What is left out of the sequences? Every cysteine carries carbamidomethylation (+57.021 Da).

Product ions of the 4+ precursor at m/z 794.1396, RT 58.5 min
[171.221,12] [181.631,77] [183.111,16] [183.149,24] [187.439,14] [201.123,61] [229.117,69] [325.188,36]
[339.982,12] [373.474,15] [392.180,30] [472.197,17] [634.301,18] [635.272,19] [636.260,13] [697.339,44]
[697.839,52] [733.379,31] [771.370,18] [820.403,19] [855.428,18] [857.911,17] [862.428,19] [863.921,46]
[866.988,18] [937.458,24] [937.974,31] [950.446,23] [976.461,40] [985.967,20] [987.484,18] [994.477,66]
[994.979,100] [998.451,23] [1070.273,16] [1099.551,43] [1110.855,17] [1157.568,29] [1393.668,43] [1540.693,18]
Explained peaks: 201.12 is a2+, 229.12 is b2+, 325.19 is int. NPI, 392.18 is int. LYD, 697.34 is y14++, 697.84 is y14++ isotope, 733.38 is b6+, 771.37 is y22+++, 820.40 is y16++, 862.43 is b7+, 863.92 is y17++, 937.46 is y18++, 976.46 is b8+, 985.97 is y19-NH3++, 994.48 is y19++, 994.98 is y19++ isotope, 1099.55 is y21++, 1157.57 is b21++, 1393.67 is y14+
Rank 1: EVLYDLENPINFSVFPGHQGGPHNHTIAA (90%)
Formula: C144H209N39O43
Explained intensity: 64%
Bond coverage: 10 of 28
Protein: Serine hydroxymethyltransferase, cytosolic (SHM2, P37291)
Residues: 274-302
Measured neutral mass: 3172.529 Da
Order taken from the database: E1-V2, L3-L6, P9-I10, V14-F15, P16-G21, P22-A29

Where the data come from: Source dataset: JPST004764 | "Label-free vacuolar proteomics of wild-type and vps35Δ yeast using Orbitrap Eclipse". Species sampled: Saccharomyces cerevisiae. Vacuole isolation from stationary-phase cells; digestion with the Preomics iST kit; label-free DDA on an Orbitrap Eclipse with FAIMS (-45/-65 V); Proteome Discoverer search against UniProt yeast, 1% FDR. Sample details: strain: BY4741; material: isolated vacuoles; genotype: wild type; time: stationary phase. Protease for the digest: trypsin. Instrument = Orbitrap Eclipse; fragmentation = HCD.